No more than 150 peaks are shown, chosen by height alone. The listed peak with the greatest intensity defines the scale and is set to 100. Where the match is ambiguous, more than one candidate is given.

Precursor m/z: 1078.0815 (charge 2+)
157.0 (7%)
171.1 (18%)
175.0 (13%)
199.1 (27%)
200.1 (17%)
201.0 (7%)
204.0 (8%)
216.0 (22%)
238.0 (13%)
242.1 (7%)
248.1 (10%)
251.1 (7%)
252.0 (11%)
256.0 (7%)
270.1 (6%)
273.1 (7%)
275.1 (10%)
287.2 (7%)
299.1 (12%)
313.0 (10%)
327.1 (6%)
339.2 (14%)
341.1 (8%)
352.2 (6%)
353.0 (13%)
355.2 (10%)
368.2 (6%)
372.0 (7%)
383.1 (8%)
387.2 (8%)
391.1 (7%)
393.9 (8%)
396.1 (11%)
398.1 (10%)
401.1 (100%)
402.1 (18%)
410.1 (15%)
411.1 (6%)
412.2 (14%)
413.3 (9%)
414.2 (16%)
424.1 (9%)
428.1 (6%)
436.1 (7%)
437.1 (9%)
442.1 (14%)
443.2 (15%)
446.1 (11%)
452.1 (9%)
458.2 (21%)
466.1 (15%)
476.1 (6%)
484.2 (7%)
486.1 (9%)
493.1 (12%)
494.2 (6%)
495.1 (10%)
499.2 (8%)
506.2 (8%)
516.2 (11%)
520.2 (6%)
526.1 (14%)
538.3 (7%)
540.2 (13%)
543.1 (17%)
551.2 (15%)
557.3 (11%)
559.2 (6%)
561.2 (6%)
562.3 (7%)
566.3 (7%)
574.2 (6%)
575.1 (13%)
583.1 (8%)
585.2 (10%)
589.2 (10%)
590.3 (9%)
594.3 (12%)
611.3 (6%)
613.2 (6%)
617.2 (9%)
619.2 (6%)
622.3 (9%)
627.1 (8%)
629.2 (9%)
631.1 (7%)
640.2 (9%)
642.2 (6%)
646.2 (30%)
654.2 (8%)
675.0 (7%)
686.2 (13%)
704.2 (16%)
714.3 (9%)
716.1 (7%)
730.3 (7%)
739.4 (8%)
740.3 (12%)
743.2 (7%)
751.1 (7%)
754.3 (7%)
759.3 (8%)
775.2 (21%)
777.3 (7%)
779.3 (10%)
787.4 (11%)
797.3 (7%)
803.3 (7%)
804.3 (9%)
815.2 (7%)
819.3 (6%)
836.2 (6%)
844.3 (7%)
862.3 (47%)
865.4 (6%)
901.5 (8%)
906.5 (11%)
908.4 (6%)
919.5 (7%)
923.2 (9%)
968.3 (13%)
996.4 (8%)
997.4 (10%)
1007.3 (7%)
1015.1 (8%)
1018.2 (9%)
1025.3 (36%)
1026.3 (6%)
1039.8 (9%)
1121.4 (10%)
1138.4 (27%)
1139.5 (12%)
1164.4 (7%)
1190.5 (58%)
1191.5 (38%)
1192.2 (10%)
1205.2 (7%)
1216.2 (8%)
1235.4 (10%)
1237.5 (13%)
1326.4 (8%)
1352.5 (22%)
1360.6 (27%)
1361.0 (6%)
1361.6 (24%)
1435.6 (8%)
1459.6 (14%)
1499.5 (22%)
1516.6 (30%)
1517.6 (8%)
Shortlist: {"VVAQLQGVGIPVSMFIDPER": "near certain"}
PTMs: none
Calculated monoisotopic mass: 2154.1507 Da
Precursor mass error: -1.0 ppm
Matched intensity: 26%
Cleavages seen: 11 of 19
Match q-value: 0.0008
From protein: Pyridoxine 5'-phosphate synthase (pdxJ, Q10X41)
Position in protein: 117-136
Neutral mass: 2154.148 Da
Peak annotations: 175.0 y1 +R, 401.1 y3 +PE, 516.2 y4 +D, 629.2 y5 +I, 1190.5 y10, 1360.6 y12 +GI, 1459.6 y13 +V, 730.3 y13^2, 1516.6 y14 +G, 199.1 b2 +VV, 270.1 b3 +A, 398.1 b4 +Q, 157.0 y1-H2O, 383.1 y3-H2O, 499.2 y4-NH3, 759.3 y6-NH3, 252.0 b3-H2O, 622.3 b6-NH3, 777.3 b8-H2O, 171.1 a2, 242.1 a3, 402.1 y3+i, 1191.5 y10+i, 1517.6 y14+i

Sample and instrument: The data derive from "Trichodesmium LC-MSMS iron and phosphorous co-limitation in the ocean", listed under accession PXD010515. Species sampled: Trichodesmium erythraeum IMS101. The sample: strain: IMS101. Protease: trypsin. These spectra were measured on Orbitrap Fusion. MS2 resolution: low (0.5 m/z tolerance).